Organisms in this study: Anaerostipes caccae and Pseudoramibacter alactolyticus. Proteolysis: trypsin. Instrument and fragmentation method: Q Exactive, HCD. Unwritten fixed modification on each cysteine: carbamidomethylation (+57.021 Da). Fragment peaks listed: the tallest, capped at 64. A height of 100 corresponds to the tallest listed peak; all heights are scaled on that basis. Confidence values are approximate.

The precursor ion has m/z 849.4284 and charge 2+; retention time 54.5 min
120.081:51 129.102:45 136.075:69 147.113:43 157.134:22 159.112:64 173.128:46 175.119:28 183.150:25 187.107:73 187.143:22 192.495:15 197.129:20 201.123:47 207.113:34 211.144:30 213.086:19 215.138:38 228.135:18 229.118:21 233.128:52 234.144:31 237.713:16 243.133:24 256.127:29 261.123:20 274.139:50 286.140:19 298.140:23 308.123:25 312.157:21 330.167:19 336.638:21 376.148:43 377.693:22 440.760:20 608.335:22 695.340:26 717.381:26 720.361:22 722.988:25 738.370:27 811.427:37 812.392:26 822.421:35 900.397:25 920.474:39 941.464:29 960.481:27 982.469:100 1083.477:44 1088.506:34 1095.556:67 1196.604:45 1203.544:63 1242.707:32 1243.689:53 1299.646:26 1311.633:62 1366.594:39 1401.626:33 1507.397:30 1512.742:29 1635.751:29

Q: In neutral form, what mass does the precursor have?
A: 1696.842 Da, from (m/z − 1.00728) × 2.

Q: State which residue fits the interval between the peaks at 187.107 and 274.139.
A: The gap comes to 87.032. The residue that fits is serine (S), residue mass 87.032.

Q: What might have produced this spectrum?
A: SVSLDTLCDVFQVSK
Estimated probability: 99%
Next best: none found

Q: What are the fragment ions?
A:
F immonium	120.081
y1-H2O	129.102
y1	147.113
a2	159.112
b2	187.107
y2	234.144
b3-H2O	256.127
b3	274.139
int LDT-H2O	312.157
int LDT	330.167
y5	608.335
y7	822.421
y8	982.469
y9	1095.556
y10	1196.604
y11	1311.633

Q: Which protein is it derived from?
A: Transcriptional regulator, DeoR family (ANACAC_00422, B0MA48, Anaerostipes caccae), residues 29 to 43.

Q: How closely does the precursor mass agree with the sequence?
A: By calculation the m/z is 849.4244, which means an error of +4.7 ppm.